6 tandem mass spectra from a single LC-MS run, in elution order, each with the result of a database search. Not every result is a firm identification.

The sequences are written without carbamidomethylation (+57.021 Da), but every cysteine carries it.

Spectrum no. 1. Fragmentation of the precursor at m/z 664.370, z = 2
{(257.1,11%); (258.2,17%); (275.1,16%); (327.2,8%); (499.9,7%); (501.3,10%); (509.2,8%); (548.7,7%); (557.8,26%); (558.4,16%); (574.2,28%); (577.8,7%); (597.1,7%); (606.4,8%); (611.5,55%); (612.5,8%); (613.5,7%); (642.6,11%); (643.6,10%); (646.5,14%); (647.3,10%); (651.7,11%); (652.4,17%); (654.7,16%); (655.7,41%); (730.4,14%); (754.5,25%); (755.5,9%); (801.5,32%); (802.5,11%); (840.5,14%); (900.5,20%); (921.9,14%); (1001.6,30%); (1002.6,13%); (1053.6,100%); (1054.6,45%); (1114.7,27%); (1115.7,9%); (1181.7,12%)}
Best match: NVLTVARPSDQK (very strong, 99%)
Ion assignments:
- 1053.6: b(10)
- 1054.6: b(10) isotope
- 655.7: precursor-H2O^2
- 801.5: y(7)
- 1001.6: y(9)
- 574.2: y(5)
- 1114.7: y(10)
- 557.8: y(10)^2
- 754.5: b(7)
- 900.5: y(8)
- 258.2: y(2)-NH3
- 275.1: y(2)
- 730.4: y(6)
- 1002.6: y(9) isotope
- 1181.7: b(11)
- 802.5: y(7) isotope
- 257.1: y(2)-H2O
- 501.3: y(9)^2
- 1115.7: y(10) isotope
- 755.5: b(7) isotope
- 327.2: b(3)
- 509.2: b(5)-H2O
- 548.7: y(10)-H2O^2

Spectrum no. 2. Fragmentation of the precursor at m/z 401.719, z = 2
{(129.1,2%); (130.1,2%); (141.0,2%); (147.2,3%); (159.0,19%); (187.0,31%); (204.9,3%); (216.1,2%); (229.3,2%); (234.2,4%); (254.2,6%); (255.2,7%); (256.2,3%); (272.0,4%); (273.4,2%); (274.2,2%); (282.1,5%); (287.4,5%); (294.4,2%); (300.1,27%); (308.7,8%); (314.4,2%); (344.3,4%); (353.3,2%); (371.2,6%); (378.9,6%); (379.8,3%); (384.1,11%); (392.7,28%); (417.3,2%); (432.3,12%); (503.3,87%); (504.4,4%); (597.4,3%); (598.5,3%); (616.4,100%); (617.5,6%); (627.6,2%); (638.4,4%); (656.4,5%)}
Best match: DALADAVK (very strong, 99%)
Ion assignments:
- 616.4: y(6)
- 503.3: y(5)
- 187.0: b(2)
- 392.7: precursor-H2O^2
- 300.1: b(3)
- 159.0: a(2)
- 432.3: y(4)
- 308.7: y(6)^2
- 371.2: b(4)
- 617.5: y(6) isotope
- 656.4: b(7)
- 282.1: b(3)-H2O
- 504.4: y(5) isotope
- 344.3: y(7)^2
- 638.4: b(7)-H2O
- 147.2: y(1)
- 229.3: y(2)-NH3
- 353.3: b(4)-H2O

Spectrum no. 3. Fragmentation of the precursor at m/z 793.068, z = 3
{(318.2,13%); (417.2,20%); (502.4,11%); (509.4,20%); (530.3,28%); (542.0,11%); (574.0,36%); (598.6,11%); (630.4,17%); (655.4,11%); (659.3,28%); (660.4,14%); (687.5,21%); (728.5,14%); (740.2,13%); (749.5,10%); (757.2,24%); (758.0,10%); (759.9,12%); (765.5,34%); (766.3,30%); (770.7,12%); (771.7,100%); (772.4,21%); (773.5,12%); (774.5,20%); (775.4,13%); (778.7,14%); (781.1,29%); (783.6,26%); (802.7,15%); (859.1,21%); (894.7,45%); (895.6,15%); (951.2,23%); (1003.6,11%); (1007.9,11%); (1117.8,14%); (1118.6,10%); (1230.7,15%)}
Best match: RYSQM[Oxidation]TPHELNTEIALLSEK as its M+1 isotope (strong, 95%)
Ion assignments:
- 894.7: b(15)^2
- 574.0: b(9)^2
- 765.5: b(6)-H2O
- 783.6: b(6)
- 951.2: b(16)^2
- 687.5: b(11)^2
- 859.1: b(14)^2
- 509.4: b(8)^2
- 630.4: b(10)^2
- 1230.7: y(11)
- 802.7: b(13)^2
- 1117.8: y(10)
- 1007.9: b(17)^2
- 1003.6: y(9)
- 502.4: y(9)^2
- 1118.6: y(10) isotope

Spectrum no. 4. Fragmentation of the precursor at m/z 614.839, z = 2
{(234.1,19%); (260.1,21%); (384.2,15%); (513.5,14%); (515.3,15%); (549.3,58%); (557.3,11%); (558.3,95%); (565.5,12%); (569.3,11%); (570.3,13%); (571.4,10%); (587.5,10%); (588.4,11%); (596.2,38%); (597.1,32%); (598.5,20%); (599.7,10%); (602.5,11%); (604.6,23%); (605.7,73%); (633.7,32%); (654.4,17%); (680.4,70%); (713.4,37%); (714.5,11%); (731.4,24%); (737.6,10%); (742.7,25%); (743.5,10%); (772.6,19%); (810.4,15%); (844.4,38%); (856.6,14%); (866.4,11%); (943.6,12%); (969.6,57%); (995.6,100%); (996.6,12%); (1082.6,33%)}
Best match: no peptide assigned

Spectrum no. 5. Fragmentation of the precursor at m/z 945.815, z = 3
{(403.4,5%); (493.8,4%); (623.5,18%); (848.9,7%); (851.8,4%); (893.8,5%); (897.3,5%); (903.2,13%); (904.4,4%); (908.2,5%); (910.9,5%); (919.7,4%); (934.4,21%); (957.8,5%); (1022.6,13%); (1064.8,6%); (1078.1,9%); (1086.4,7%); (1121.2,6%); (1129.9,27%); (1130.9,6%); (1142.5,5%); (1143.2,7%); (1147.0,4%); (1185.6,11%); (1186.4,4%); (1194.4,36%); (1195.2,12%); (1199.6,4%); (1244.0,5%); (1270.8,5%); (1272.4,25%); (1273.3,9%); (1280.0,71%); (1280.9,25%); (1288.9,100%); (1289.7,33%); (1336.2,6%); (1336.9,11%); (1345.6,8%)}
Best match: QYGVESQEVLNQ[Deamidated]VDRLNRMISDLK (very weak, 35%) / QYGVESQEVLN[Deamidated]QVDRLNRMISDLK (very weak, 30%) / QYGVESQEVLNQVDRLN[Deamidated]RMISDLK (very weak, 20%)
Too few site-determining ions to place the modification firmly.
Ion assignments (best match):
- 1288.9: b(22)^2
- 1280.0: b(22)-H2O^2 or b(22)-NH3^2
- 1194.4: y(20)^2
- 1129.9: y(19)^2
- 623.5: y(10)^2
- 903.2: y(23)^3 or b(8)-H2O
- 1022.6: y(17)^2
- 1185.6: y(20)-H2O^2
- 1078.1: y(18)-NH3^2 or y(18)-H2O^2
- 848.9: y(22)^3
- 1121.2: y(19)-H2O^2
- 1336.2: b(23)-H2O^2
- 1244.0: y(21)^2
- 851.8: y(14)^2

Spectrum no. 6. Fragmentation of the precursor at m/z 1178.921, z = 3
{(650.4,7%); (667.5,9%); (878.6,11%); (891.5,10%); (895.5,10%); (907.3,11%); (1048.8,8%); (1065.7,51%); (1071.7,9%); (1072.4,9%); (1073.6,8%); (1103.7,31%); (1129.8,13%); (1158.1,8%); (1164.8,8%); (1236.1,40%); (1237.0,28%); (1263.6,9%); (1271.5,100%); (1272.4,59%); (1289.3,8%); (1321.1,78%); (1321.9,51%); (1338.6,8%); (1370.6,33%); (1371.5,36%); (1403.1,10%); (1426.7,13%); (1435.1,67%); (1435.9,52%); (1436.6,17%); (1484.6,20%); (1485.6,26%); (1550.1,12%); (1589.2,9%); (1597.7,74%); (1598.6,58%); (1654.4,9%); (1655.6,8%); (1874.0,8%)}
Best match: LNNPEVEVVAVNDLTDANM[Oxidation]LAHLLQYDSVHGK (strong, 90%)
Ion assignments:
- 1271.5: y(23)^2
- 1321.1: y(24)^2
- 1597.7: b(29)^2 or y(29)^2
- 1435.1: y(26)^2
- 1236.1: y(22)^2 or b(23)-H2O^2
- 1370.6: y(25)^2
- 1103.7: y(30)^3
- 1484.6: y(27)^2
- 907.3: y(16)^2
- 895.5: b(8)
- 1071.7: y(19)^2
- 1654.4: y(30)^2
- 667.5: b(6)
- 1164.8: b(11)
- 1048.8: b(10)-NH3
- 650.4: b(6)-NH3

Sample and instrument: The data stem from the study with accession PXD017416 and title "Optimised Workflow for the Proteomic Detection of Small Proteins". Sample source (organism): Bacillus subtilis subsp. subtilis str. 168. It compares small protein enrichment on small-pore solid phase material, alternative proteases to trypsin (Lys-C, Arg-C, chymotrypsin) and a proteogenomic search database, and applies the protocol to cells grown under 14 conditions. Recorded for this sample: strain: 168 trp+; material: cells (intracellular proteins); extract: Lys-C digest; method: LTQ Orbitrap Elite, CID. The peptides result from digestion with trypsin. Fragmentation type: CID. MS2 resolution: low (0.5 m/z tolerance).